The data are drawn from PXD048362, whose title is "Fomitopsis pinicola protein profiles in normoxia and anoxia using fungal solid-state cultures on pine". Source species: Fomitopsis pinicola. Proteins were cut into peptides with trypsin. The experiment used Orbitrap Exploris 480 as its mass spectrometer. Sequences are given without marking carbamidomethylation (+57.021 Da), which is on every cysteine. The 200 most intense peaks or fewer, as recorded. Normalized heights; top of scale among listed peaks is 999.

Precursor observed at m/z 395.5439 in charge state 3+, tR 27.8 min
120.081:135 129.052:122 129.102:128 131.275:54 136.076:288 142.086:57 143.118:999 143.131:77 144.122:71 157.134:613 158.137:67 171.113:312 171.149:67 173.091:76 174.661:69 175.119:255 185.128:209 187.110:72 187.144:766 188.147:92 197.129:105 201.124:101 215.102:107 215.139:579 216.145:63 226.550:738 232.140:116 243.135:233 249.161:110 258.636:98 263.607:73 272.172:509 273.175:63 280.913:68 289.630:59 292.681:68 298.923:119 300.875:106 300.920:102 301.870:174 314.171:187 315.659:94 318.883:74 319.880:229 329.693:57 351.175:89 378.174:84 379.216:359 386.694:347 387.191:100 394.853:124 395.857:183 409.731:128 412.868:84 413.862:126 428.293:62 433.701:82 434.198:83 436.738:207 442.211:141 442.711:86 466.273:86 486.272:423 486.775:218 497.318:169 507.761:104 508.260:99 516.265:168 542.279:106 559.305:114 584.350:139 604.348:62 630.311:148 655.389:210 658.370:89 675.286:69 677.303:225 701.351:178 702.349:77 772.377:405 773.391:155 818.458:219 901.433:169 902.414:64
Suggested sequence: AVLEAANHFGR (0.99)
Mods: none
Monoisotopic mass: 1183.6098 Da
Error: +0.1 ppm
Matched intensity: 32%
Bond coverage: 9 of 10
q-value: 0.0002
Order not fixed by the main ion series: A1-V2
Annotated peaks: immonium F 120.081 | a2+ 143.118 | a2+ isotope 144.122 | b2+ 171.113 | y1+ 175.119 | y2+ 232.140 | y4++ 258.636 | internal-LEA 314.171 | y5++ 315.659 | y6++ 351.175 | y3+ 379.216 | y7++ 386.694 | y8-H2O++ 442.211 | y8-H2O++ isotope 442.711 | b5-H2O+ 466.273 | y9++ 507.761 | y9++ isotope 508.260 | y4+ 516.265 | y5+ 630.311 | y6+ 701.351 | y6+ isotope 702.349 | y7+ 772.377 | y8+ 901.433
Likely co-fragmented peptide: ALALYASPKPR [z=3] - b2+ 185.128 | y2+ 272.172 | y4+ 497.318 | y5+ 584.350 | y6+ 655.389 | y7+ 818.458